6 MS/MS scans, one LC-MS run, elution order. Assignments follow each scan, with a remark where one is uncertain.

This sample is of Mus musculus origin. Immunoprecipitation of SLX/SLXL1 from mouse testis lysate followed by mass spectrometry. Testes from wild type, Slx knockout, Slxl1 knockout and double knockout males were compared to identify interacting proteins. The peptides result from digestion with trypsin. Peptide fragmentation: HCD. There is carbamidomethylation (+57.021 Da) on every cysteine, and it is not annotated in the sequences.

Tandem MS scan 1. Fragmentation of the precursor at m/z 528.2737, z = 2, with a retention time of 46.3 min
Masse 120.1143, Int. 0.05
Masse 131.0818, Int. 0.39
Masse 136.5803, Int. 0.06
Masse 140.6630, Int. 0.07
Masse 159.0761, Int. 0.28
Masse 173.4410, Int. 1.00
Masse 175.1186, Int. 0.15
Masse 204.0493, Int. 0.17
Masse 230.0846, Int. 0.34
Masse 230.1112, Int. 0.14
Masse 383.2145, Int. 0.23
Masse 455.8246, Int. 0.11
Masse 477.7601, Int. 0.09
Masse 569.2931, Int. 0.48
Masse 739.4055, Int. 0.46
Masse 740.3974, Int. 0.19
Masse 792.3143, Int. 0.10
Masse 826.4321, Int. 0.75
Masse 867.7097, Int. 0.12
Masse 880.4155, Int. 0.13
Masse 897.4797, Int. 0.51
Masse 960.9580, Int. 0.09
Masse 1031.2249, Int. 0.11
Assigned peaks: y_1 +R at 175.1186, y_3 +AH at 383.2145, y_4 +W at 569.2931, y_6 +GL at 739.4055, y_7 +S at 826.4321, b_2 +SA at 159.0761, b_3 +A at 230.1112, a_2 at 131.0818
Proposed sequence: SAASGLWAHR (almost certain)
Precursor mass error: +1.9 ppm
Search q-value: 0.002

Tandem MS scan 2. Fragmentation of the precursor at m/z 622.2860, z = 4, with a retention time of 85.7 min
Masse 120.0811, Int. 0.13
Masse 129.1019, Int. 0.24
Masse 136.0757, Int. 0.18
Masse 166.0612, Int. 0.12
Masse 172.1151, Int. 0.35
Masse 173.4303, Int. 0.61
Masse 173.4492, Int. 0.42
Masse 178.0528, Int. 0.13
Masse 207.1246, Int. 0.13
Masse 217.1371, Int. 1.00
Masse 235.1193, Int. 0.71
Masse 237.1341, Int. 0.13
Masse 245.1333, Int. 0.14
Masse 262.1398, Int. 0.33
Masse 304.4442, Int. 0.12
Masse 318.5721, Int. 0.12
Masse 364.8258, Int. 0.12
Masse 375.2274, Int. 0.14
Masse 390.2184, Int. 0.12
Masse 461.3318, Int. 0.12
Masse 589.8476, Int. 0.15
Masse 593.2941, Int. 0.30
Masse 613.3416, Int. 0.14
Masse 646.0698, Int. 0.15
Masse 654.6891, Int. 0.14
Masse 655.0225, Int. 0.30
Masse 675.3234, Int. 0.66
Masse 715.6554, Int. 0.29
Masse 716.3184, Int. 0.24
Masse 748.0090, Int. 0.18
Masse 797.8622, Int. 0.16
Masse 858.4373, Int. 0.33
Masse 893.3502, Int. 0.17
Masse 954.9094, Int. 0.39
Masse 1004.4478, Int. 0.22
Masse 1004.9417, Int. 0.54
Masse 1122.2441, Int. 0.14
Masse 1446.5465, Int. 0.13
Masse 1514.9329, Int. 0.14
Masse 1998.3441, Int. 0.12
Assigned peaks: y_2 +DK at 262.1398, y_3 +L at 375.2274, y_5 +SM at 593.2941, y_11 2+ at 675.3234, y_16 2+ at 954.9094, y_17 2+ +V at 1004.4478, y_18 3+ +H at 715.6554, y_19 3+ +P at 748.0090, b_2 +ML at 245.1333, y_1-H2O at 129.1019, a_2 at 217.1371
Proposed sequence: MLPHVEADEDIRDEQDSMLDK (highly likely)
Precursor mass error: +1.9 ppm
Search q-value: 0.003

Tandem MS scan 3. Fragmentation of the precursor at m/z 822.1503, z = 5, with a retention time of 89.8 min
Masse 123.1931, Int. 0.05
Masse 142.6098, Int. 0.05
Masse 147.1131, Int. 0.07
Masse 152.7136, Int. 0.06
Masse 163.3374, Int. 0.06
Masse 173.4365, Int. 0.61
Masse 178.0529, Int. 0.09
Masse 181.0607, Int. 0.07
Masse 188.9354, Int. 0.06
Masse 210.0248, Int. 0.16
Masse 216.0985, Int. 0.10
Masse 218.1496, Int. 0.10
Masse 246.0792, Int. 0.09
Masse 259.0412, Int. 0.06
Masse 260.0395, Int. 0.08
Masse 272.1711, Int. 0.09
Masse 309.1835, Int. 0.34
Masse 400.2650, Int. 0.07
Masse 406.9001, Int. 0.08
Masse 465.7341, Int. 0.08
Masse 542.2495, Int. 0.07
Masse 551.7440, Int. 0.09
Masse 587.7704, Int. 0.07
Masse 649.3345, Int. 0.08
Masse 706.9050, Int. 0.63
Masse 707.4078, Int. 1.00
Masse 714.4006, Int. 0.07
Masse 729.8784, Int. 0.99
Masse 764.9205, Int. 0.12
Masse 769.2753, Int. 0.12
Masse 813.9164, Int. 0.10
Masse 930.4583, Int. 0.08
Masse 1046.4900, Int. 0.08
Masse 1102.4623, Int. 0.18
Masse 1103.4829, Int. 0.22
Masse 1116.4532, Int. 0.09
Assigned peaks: y_2 +PR at 272.1711, y_3 +K at 400.2650, y_8 at 930.4583, y_8 2+ at 465.7341, y_10 2+ +ED at 587.7704, b_2 +SQ at 216.0985
Proposed sequence: SQMLMGHLEDQDEVLHCQFSDNSDDEDSEGQEKPR selected as M+1 (about even)

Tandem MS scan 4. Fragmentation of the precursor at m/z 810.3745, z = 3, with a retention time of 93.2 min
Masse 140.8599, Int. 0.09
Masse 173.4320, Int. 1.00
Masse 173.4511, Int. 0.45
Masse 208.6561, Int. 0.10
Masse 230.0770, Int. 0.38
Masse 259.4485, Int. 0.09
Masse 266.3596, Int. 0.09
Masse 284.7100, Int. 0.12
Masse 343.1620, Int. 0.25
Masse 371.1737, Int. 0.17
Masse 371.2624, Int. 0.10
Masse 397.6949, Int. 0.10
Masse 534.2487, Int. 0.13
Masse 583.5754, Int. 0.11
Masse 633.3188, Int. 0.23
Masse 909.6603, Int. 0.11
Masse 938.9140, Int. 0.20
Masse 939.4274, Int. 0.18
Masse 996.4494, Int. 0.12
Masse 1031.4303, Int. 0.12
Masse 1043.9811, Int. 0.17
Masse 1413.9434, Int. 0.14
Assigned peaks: y_5 at 534.2487, y_6 +V at 633.3188, y_17 2+ at 938.9140, y_19 2+ +PI at 1043.9811, b_2 +ND at 230.0770, b_3 +I at 343.1620, b_17-H2O 2+ at 939.4274, internal PIC at 371.1737
Proposed sequence: NDIPICLSCGDEHTAIVTGNN(deam)K (less likely); alternatively NDIPICLSCGDEHTAIVTGN(deam)NK (less likely)

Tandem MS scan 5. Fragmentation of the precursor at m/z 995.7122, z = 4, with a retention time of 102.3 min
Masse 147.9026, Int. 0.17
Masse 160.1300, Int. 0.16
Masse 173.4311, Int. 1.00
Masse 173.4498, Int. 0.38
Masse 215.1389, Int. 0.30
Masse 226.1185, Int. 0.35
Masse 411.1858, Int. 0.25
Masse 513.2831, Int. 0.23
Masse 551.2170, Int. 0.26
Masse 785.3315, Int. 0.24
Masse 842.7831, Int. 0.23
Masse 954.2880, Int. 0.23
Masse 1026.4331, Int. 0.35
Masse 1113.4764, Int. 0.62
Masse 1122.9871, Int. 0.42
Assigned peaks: y_4 at 551.2170, y_6 +PH at 785.3315, y_9 +GPS at 1026.4331, y_10 +S at 1113.4764, y_21 2+ at 1122.9871, b_4-H2O at 411.1858, a_2 at 215.1389, internal PQ at 226.1185
Proposed sequence: ELADIDVEAQKEPAPQPTSTDVAESMISGPSPHCEDK selected as M+1 (about even)

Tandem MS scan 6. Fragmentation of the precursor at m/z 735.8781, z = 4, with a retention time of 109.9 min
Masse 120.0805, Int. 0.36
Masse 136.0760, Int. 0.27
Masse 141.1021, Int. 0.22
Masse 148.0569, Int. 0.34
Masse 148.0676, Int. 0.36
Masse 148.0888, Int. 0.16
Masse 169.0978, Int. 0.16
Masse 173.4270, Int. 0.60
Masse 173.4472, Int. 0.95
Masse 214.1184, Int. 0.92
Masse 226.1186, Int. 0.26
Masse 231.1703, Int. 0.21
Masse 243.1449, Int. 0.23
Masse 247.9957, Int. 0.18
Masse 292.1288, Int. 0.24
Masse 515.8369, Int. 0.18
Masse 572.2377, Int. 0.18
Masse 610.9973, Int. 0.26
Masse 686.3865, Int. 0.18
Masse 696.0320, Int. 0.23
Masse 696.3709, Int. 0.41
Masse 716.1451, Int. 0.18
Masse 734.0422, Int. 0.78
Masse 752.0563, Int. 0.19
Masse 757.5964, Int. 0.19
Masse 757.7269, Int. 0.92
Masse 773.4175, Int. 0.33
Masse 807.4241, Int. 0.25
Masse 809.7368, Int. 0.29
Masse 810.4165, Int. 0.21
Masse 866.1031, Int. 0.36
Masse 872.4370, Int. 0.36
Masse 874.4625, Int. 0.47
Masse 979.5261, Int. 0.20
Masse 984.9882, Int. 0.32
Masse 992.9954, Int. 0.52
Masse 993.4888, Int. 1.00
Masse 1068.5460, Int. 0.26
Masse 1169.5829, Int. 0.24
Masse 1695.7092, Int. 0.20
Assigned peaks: y_6 at 686.3865, y_7 +S at 773.4175, y_8 +T at 874.4625, y_10 +GH at 1068.5460, y_11 +T at 1169.5829, y_15 2+ at 807.4241, y_18 2+ +PNC at 992.9954, y_22 3+ at 809.7368, b_2 +VN at 214.1184, b_20 3+ at 752.0563, b_6-NH3 at 696.3709, b_7-NH3 at 810.4165, y_18 2+ isotope at 993.4888
Proposed sequence: VNLWSINKPNCIMSLTGHTSPVESVR selected as M+1 (highly likely)
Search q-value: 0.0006